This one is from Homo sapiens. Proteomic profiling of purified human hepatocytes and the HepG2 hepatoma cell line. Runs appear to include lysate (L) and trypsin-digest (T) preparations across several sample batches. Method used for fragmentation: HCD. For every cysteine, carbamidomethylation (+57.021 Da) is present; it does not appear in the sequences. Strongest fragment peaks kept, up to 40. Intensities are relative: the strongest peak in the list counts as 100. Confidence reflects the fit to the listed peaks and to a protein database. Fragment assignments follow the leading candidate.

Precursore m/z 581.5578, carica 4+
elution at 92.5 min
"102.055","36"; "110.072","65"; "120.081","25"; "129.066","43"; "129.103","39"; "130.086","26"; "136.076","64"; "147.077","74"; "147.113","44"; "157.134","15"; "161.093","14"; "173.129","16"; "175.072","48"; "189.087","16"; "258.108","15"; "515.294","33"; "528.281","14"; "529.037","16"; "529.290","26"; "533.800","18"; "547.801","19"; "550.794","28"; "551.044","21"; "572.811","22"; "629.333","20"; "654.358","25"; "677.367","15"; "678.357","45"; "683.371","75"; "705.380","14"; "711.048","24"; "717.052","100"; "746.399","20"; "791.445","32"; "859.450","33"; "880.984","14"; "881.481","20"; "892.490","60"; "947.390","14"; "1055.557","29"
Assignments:
immonium H 110.072
y1-H2O 129.103
y1-NH3 130.086
immonium Y 136.076
a2 147.077
y1 147.113
internal ST-CO 161.093
b2 175.072
internal ST 189.087
b3-H2O 258.108
y4 515.294
y8++ 528.281
y16+++ 654.358
y5 678.357
y17+++ 683.371
y18+++ 717.052
y6 791.445
y14++ 880.984
y14++ iso1 881.481
y7 892.490
y8 1055.557
Assignment: SSTSTVPRITTHYTIYPRDK [99%]
PTMs: none; Mass error: +2.3 ppm; Intensity explained: 67%; Backbone bonds with an ion: 10 of 19; From protein: Electron transfer flavoprotein-ubiquinone oxidoreductase, mitochondrial (ETFDH, Q16134); Species: Homo sapiens; Neutral mass: 2322.202 Da; Stretches of unproven order: T5-V6, P7-H12, P17-D19